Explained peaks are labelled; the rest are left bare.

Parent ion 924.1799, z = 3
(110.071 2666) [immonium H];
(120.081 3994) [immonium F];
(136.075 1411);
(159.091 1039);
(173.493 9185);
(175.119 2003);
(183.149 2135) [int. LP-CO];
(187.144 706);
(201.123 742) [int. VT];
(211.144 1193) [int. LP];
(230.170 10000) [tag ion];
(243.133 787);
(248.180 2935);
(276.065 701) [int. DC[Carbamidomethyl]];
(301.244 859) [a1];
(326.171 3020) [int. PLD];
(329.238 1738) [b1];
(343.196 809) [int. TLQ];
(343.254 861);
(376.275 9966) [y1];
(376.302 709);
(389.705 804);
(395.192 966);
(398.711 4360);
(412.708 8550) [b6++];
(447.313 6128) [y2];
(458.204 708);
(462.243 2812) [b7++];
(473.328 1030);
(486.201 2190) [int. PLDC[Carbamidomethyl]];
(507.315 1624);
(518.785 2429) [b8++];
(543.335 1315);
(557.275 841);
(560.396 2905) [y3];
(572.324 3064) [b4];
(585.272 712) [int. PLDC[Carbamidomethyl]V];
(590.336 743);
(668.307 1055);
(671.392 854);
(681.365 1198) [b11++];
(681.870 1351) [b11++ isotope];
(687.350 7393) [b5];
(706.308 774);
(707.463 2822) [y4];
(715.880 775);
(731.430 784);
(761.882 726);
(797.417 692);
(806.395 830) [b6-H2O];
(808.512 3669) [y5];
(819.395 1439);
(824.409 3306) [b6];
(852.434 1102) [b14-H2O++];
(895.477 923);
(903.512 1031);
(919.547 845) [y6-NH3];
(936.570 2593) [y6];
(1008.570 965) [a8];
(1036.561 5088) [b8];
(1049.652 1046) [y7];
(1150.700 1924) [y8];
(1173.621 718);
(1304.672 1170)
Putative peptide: [TMT6plex]-VGADN[Deamidated]HVLPLDC[Carbamidomethyl]VTLQTFLAK[TMT6plex]
Certainty: firm
Elemental formula: C119[13C]8H206N28[15N]2O36S
Error: +1.4 ppm
Matched intensity: 70%
Backbone bonds with an ion: 15 of 20
Observed mass: 2769.518 Da

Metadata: Sample species: Sus scrofa domesticus. Conditions of this sample: strain: Large White; material: myocardial tissue. The sample was digested using trypsin. The peptide ions were fragmented by HCD; the mass spectrometer was Orbitrap Fusion.